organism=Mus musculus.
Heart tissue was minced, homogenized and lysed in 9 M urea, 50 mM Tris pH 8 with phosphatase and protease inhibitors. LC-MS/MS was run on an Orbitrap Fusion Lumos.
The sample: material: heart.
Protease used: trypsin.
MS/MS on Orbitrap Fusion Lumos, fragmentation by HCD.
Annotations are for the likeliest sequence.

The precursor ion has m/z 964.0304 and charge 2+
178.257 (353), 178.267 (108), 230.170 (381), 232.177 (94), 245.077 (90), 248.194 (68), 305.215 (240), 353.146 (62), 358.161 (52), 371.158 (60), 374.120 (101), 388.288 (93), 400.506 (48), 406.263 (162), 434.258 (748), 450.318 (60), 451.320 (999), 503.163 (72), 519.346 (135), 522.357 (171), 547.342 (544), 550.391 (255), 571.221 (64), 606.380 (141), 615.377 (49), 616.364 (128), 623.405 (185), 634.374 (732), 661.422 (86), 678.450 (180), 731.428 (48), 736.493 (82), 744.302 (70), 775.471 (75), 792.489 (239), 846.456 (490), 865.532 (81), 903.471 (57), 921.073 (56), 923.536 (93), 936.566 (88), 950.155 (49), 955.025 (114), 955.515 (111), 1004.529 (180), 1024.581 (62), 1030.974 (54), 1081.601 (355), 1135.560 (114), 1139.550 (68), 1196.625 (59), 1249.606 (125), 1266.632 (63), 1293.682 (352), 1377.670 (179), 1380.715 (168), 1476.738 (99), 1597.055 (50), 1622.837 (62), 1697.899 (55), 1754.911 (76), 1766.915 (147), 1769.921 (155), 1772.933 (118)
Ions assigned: 305.215 = intact tag, 371.158 = internal PDGT, 406.263 = a1, 434.258 = b1, 451.320 = y1, 519.346 = a2, 547.342 = b2, 550.391 = y2, 606.380 = a3, 616.364 = b3-H2O, 634.374 = b3, 661.422 = y3-NH3, 678.450 = y3, 731.428 = b4, 775.471 = y4-NH3, 792.489 = y4, 846.456 = b5, 903.471 = b6, 923.536 = y5, 955.025 = prec-H2O 2+, 955.515 = prec-NH3 2+, 1004.529 = b7, 1024.581 = y6, 1081.601 = y7, 1135.560 = b8, 1196.625 = y8, 1249.606 = b9, 1293.682 = y9, 1377.670 = b10, 1380.715 = y10, 1476.738 = b11
Proposed sequence: [TMTpro]-ELSPDGTMNQVK[TMTpro]
Est. probability: 99%
Monoisotopic mass: 1926.0378 Da | Intensity explained: 69% | Backbone bonds with an ion: 11 of 11 | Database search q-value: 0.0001 | Protein match: Apolipoprotein D (Apod, P51910) | Location: 80-91 | Organism: Mus musculus | Measured neutral mass: 1926.046 Da